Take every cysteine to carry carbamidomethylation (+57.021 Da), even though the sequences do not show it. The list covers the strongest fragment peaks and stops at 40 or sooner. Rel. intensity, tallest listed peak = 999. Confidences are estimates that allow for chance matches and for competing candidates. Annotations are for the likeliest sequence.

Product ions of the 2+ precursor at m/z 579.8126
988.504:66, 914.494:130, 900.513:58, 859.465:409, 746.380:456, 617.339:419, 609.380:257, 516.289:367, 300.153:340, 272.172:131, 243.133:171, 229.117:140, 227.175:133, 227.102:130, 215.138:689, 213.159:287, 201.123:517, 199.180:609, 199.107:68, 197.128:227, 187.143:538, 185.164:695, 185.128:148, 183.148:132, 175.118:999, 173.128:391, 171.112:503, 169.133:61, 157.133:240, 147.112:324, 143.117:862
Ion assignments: 175.118 is y1 +R, 272.172 is y2 +P, 516.289 is y4 +PF, 617.339 is y5 +T, 746.380 is y6 +Q[+0.9840], 859.465 is y7 +L, 988.504 is y8 +E, 171.112 is b2 +GI, 300.153 is b3 +E, 143.117 is a2, 199.107 is int(TP), 215.138 is int(IE-CO), 243.133 is int(IE)
Candidate peptides:
1) GIELQ[+0.9840]TPFPR (0.99)
Elemental formula: C53H83N13O16
Theoretical neutral mass: 1157.6081 Da
Precursor mass error: +2.2 ppm
Cleavages seen: 7 of 9
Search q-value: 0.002
Observed mass: 1157.611 Da
Residues whose order the peaks leave open: G1-I2, P7-F8

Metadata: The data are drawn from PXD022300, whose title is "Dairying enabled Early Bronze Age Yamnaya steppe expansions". Conditions of this sample: organism: Homo sapiens; material: dental calculus (ancient). The enzyme used for digestion was trypsin. Run on Q Exactive HF.